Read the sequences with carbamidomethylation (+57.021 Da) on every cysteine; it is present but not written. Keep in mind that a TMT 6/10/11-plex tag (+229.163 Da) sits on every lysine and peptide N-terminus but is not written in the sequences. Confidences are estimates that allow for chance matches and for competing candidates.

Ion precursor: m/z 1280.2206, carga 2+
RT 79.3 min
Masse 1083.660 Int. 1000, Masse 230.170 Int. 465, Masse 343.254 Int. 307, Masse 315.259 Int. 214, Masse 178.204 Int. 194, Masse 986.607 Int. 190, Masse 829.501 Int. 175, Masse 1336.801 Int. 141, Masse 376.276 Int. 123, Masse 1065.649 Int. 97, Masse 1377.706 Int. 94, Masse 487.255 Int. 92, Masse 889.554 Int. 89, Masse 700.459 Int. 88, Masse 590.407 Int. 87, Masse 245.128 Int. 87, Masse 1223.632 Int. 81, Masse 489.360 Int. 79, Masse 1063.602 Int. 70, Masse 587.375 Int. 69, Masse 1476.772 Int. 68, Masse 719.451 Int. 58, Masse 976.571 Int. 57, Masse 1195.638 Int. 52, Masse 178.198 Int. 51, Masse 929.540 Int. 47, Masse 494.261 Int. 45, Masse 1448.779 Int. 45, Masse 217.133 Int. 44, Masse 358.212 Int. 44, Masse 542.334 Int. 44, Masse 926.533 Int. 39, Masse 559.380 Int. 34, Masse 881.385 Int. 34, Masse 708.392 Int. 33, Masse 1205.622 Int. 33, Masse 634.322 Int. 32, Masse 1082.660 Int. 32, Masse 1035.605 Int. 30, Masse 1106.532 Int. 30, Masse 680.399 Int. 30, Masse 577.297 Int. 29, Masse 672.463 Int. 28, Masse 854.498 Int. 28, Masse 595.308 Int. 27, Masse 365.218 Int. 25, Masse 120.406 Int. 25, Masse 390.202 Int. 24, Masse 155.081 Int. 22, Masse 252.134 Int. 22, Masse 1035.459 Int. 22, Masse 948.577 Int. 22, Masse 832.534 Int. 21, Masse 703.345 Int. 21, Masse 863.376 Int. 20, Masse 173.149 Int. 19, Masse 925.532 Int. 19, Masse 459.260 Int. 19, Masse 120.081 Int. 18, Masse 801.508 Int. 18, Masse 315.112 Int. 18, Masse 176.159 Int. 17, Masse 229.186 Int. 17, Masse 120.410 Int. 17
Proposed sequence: IPFLEFSCPGVPPGLETLK
Estimated probability: 0.99
Measured neutral mass: 2558.427 Da | Residues whose order the peaks leave open: P2-F3, P9-G10
Explained peaks:
376.276	y1 +K
489.360	y2 +L
590.407	y3 +T
719.451	y4 +E
832.534	y5 +L
889.554	y6 +G
986.607	y7 +P
1083.660	y8 +P
1336.801	y11 +PGV
343.254	b1 +I
587.375	b3 +PF
700.459	b4 +L
829.501	b5 +E
976.571	b6 +F
1063.602	b7 +S
1223.632	b8 +C
1377.706	b10 +PG
1476.772	b11 +V
1065.649	y8-H2O
1205.622	b8-H2O
315.259	a1
559.380	a3
672.463	a4
801.508	a5
948.577	a6
1035.605	a7
1195.638	a8
1448.779	a11
155.081	int(PG)
217.133	int(PF-CO)
245.128	int(PF)
252.134	int(PPG)
315.112	int(CPG)
358.212	int(PFL)
365.218	int(PPGL)
390.202	int(FLE)
487.255	int(PFLE)
494.261	int(PPGLE)
595.308	int(PPGLET)
634.322	int(PFLEF)
120.081	F immonium
230.170	tag ion

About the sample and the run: The sample comes from Mus musculus. Experimental condition: run type: fraction series; material: liver; genotype: Hlcs floxed; time: 24 h fasted; tmt mix: eGFP-injected control and iCre-injected Hlcs liver knockout; fraction: 24. The digesting enzyme was trypsin. Spectra were recorded on Orbitrap Fusion Lumos using HCD fragmentation.